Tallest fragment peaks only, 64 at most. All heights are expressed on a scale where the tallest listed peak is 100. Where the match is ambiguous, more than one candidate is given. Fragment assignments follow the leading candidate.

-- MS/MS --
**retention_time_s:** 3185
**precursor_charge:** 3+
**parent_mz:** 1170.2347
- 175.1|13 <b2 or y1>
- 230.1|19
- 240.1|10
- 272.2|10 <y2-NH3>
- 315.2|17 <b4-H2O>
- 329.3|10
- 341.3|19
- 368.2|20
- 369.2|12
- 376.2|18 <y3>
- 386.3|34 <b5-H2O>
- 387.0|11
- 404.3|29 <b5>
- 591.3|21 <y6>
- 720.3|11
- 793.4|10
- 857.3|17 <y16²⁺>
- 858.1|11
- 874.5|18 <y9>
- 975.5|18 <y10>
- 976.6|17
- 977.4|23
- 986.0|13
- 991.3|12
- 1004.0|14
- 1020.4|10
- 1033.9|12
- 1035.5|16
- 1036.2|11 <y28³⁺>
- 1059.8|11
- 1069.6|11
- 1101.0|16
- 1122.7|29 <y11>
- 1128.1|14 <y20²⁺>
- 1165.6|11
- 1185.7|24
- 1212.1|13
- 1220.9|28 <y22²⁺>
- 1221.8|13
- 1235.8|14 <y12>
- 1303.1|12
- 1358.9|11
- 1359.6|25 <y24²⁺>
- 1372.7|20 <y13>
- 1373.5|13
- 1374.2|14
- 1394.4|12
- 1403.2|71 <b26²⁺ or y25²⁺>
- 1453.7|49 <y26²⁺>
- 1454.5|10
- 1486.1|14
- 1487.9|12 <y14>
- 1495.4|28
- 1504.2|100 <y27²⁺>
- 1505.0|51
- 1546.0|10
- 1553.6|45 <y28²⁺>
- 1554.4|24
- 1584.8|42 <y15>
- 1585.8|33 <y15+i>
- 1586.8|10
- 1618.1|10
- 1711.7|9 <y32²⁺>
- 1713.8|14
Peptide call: SSTGAVTTSNYANWVQEKPDHLFTGLIGGTSNR
Probability correct: 99%
Formula: C152H234N44O52
Matched intensity: 55%
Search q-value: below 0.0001
Residues whose order the peaks leave open: S2-A5, T8-S9, N10-Y11, A12-N13, W14-E17, G25-I27, G28-T30, S31-R33

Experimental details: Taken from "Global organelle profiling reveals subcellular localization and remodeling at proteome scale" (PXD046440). The study covers Homo sapiens and Human coronavirus OC43. The study maps the subcellular location of human proteins by immuno-capture of organelles and subcellular structures from HEK293 cells carrying CRISPR-introduced endogenous tags, followed by mass spectrometry. It also profiles how protein localization changes after infection with coronavirus OC43. A centrifugation-based nuclear/organelle/cytosol fractionation complements the immunoprecipitations. Recorded for this sample: strain: HEK293; material: cells. The proteins had been digested by trypsin. Acquired on Orbitrap Fusion Lumos with HCD. The fragment scans are low resolution (about ±0.5 m/z).